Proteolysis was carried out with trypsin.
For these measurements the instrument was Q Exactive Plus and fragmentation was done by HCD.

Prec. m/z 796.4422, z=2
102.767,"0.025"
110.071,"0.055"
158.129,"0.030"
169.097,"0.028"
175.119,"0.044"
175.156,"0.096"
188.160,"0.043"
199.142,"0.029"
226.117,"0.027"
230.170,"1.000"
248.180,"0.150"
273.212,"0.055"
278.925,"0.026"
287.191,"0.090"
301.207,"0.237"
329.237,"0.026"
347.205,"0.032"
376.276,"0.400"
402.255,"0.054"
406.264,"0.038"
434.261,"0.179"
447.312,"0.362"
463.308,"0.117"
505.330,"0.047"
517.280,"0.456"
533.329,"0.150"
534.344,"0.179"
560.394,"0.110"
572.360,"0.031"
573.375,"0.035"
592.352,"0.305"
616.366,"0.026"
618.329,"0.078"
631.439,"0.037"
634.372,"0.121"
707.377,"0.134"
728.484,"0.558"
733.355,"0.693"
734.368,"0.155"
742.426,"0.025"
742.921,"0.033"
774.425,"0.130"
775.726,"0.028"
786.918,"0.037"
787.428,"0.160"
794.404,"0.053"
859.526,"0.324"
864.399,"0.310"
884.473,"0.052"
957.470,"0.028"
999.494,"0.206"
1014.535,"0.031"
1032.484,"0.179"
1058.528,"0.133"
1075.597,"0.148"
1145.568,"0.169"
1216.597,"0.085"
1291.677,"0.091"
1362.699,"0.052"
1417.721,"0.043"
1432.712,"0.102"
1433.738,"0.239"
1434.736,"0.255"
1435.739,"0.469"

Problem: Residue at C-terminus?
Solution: Lysine, symbol K.

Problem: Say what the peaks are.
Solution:
* 376.276 = y1
* 447.312 = y2
* 560.394 = y3
* 631.439 = y4
* 728.484 = y5
* 859.526 = y6
* 1075.597 = y8
* 1291.677 = y10
* 301.207 = b1
* 402.255 = b2
* 517.280 = b3
* 618.329 = b4
* 733.355 = b5
* 864.399 = b6
* 1032.484 = b8
* 1145.568 = b9
* 1216.597 = b10
* 273.212 = a1
* 787.428 = p-H2O²⁺
* 169.097 = internal-PA
* 230.170 = tag ion

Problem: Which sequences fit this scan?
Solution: [+229.1629]-ATDTDMPAIAK[+229.1629] (confidence 0.99)